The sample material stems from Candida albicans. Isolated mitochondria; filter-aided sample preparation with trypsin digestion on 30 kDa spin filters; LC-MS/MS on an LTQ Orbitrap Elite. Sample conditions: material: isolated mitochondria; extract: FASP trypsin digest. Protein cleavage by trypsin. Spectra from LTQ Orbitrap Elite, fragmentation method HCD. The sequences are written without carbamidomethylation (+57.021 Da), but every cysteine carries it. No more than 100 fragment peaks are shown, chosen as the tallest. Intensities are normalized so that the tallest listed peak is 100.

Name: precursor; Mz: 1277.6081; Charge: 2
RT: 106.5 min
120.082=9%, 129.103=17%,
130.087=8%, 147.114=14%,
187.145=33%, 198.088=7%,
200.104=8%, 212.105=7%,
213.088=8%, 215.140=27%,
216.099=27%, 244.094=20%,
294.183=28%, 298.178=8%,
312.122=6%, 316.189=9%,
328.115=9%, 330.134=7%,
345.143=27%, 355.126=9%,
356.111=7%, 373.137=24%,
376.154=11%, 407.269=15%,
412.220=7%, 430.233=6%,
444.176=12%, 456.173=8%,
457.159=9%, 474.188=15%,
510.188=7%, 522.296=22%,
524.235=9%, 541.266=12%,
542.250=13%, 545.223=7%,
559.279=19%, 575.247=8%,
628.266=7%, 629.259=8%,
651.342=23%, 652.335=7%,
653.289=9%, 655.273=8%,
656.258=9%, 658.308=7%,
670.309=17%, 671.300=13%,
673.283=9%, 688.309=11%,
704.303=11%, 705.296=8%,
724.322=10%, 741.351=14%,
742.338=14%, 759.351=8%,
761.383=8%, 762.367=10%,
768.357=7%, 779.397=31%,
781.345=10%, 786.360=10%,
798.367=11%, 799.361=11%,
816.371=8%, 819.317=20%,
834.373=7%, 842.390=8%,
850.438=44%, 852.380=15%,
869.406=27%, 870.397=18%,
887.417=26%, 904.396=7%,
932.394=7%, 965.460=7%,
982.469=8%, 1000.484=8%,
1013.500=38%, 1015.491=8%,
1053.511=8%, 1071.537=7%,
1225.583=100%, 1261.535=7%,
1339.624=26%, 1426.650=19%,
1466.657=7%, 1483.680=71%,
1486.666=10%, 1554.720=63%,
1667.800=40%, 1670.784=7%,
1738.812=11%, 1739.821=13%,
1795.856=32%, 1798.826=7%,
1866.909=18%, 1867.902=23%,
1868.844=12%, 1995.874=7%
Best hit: TLTNEEAGALAGSNPDYAQEDLFK
ID confidence: high, 99%
Runners-up: n/a
Mods: none
Calculated monoisotopic mass: 2553.1871 Da
Mass error: +5.7 ppm
Explained intensity: 76%
Cleavages seen: 21 of 23
Organism: Candida albicans
Neutral mass: 2553.202 Da
Fragment annotation: 147.114 [y1]; 294.183 [y2]; 407.269 [y3]; 522.296 [y4]; 651.342 [y5]; 779.397 [y6]; 850.438 [y7]; 1013.500 [y8]; 1225.583 [y10]; 1339.624 [y11]; 1426.650 [y12]; 1483.680 [y13]; 742.338 [y13^2]; 1554.720 [y14]; 1667.800 [y15]; 1795.856 [y17]; 1866.909 [y18]; 215.140 [b2]; 316.189 [b3]; 430.233 [b4]; 559.279 [b5]; 759.351 [b7]; 816.371 [b8]; 887.417 [b9]; 1071.537 [b11]; 129.103 [y1-H2O]; 130.087 [y1-NH3]; 761.383 [y6-H2O]; 762.367 [y6-NH3]; 1466.657 [y13-NH3]; 298.178 [b3-H2O]; 412.220 [b4-H2O]; 541.266 [b5-H2O]; 542.250 [b5-NH3]; 670.309 [b6-H2O]; 671.300 [b6-NH3]; 741.351 [b7-H2O]; 798.367 [b8-H2O]; 799.361 [b8-NH3]; 869.406 [b9-H2O]; 870.397 [b9-NH3]; 187.145 [a2]; 198.088 [int TN-H2O]; 200.104 [int AQ]; 212.105 [int NP]; 213.088 [int PD]; 216.099 [int TN]; 244.094 [int NE]; 312.122 [int EEA-H2O]; 330.134 [int EEA]; 345.143 [int TNE]; 355.126 [int NEE-H2O]; 373.137 [int NEE]; 376.154 [int PDY]; 444.176 [int NEEA]; 474.188 [int TNEE]; 575.247 [int PDYAQ]; 120.082 [imm. F]; 1867.902 [y18 isotope]